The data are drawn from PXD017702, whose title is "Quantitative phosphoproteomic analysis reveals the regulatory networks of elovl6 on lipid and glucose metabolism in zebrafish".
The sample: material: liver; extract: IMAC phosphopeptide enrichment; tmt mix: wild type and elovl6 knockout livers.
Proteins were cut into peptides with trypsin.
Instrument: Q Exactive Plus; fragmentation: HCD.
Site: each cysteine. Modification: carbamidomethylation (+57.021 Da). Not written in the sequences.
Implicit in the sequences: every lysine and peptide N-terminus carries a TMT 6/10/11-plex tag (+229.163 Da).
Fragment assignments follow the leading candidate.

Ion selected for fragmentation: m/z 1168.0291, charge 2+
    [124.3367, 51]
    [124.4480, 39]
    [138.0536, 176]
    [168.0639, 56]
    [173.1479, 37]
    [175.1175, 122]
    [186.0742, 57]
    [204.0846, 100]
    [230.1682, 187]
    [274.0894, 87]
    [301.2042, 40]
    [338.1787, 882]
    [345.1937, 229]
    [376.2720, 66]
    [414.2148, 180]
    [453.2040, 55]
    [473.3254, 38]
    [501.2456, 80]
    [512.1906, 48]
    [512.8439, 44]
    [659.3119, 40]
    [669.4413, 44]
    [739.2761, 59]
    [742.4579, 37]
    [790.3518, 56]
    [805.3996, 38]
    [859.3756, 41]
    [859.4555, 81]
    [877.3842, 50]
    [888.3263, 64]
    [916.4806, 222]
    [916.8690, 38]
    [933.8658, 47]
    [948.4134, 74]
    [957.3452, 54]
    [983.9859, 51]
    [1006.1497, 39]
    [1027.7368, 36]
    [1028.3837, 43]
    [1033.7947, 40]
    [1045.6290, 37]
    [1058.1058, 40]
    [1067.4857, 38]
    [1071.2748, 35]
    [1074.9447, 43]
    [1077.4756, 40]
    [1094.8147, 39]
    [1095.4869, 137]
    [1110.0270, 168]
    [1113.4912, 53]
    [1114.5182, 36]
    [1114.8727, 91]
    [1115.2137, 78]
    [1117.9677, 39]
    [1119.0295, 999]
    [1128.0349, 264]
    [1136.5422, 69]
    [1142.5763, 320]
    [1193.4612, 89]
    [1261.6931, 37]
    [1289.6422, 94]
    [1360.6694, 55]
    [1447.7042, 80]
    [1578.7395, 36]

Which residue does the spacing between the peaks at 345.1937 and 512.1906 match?
Delta = 166.9969; match: serine (S) with phosphorylation (residue mass 166.9984).

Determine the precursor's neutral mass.
Neutral mass: 2334.044 Da; formula: (m/z − 1.00728) × 2.

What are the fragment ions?
175.1175 (y1 +R), 338.1787 (y2 +Y), 453.2040 (y3 +D), 859.4555 (y7), 916.4806 (y8 +G), 1142.5763 (y10 +PE), 1289.6422 (y11 +F), 1360.6694 (y12 +A), 1447.7042 (y13 +S), 1578.7395 (y14 +M), 345.1937 (b1 +D), 512.1906 (b2 +S[+79.9663]), 888.3263 (b6), 1193.4612 (b9 +SAF), 414.2148 (b2-H3PO4), 501.2456 (b3-H3PO4), 659.3119 (b5-H3PO4), 739.2761 (b5-H2O), 790.3518 (b6-H3PO4), 877.3842 (b7-H3PO4), 957.3452 (b7-H2O), 948.4134 (b8-H3PO4), 1028.3837 (b8-H2O), 1095.4869 (b9-H3PO4), 1119.0295 (precursor-H3PO4++), 230.1682 (intact tag)

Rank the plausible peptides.
DS[+79.9663]SSAMSAFPEGPPVLDYR
Match probability: 0.98
Competing matches: nothing close

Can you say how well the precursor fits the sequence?
Theoretical m/z 1168.0294; mass error -0.2 ppm.

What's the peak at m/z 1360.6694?
What appears at m/z 1360.6694 is y12, namely the last 12 residues (AFPEGPPVLDYR), charge 1+.